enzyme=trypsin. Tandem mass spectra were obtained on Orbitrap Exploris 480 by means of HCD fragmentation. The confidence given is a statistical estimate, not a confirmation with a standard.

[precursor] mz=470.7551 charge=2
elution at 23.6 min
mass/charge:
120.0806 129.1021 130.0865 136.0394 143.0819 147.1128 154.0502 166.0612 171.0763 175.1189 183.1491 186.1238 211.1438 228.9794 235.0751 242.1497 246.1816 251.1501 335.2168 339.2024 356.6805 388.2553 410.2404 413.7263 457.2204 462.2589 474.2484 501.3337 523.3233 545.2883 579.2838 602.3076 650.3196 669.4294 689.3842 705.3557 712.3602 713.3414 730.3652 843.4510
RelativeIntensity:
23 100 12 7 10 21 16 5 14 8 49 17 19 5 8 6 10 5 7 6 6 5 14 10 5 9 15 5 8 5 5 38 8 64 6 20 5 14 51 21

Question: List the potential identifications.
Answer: PLQGAPMAR (confidence 0.99)

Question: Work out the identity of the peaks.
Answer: 175.1189 -> y1; 183.1491 -> a2; 211.1438 -> b2; 339.2024 -> b3; 457.2204 -> y4-NH3; 474.2484 -> y4; 545.2883 -> y5; 602.3076 -> y6; 713.3414 -> y7-NH3; 730.3652 -> y7; 843.4510 -> y8

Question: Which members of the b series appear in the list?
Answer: b2 and b3.

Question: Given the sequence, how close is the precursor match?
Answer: -0.4 ppm, based on a calculated m/z of 470.7553.

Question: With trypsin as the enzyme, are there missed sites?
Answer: No, none.